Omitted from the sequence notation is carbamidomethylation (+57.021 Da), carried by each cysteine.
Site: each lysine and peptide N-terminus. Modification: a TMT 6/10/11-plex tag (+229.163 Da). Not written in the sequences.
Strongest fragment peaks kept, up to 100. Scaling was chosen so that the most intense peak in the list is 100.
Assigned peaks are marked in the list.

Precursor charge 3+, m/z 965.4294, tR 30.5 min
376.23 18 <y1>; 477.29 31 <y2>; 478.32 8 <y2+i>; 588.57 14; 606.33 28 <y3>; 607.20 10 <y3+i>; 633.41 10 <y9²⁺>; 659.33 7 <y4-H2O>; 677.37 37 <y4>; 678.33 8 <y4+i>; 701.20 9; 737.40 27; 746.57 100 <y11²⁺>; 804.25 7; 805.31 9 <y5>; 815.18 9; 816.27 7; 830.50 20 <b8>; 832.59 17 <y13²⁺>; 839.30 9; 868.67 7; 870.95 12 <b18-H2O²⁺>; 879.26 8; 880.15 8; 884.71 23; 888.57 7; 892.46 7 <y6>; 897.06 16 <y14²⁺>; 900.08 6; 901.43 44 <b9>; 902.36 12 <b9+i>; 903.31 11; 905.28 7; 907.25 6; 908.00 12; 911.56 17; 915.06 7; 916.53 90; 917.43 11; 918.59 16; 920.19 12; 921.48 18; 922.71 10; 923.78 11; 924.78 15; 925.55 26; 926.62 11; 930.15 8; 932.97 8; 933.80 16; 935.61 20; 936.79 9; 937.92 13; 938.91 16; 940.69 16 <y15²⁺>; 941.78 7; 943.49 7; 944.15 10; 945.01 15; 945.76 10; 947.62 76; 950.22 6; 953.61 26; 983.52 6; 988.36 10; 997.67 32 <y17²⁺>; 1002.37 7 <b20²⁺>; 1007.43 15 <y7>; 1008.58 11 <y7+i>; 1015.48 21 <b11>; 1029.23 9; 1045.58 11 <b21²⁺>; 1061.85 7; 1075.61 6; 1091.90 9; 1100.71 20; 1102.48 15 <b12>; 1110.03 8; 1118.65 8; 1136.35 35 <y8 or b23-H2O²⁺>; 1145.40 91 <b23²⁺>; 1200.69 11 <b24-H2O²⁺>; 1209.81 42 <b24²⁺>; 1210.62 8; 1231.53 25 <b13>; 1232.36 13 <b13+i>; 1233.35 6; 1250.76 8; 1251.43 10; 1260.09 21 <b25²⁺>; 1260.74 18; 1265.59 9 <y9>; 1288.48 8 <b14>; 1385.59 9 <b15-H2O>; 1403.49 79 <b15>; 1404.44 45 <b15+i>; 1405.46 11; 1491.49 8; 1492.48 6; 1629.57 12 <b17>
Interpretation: GGGAGGDEAGGSEGDPEEEDSQAETK
Confidence in the match: confident, 99%
PTMs: only the fixed ones | Elemental formula: C109[13C]8H182N30[15N]2O53 | Monoisotopic mass: 2893.2739 Da | Precursor error: -2.6 ppm | Intensity explained: 53% | Backbone bonds with an ion: 15 of 25 | From protein: Transforming, acidic coiled-coil containing protein 1 (TACC1, A0A0B8RVF7) | Precursor neutral mass: 2893.266 Da | Order taken from the database: G1-E8, P16-E17

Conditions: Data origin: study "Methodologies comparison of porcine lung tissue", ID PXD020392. In terms of species, the sample is from Sus scrofa domesticus. Recorded for this sample: material: lung tissue; tmt mix: control and hydrogen sulfide inhalation lung samples; fraction: fraction 4. For digestion, trypsin was used. Which instrument and fragmentation? Orbitrap Fusion Lumos and CID. Fragment tolerance: 0.5 m/z.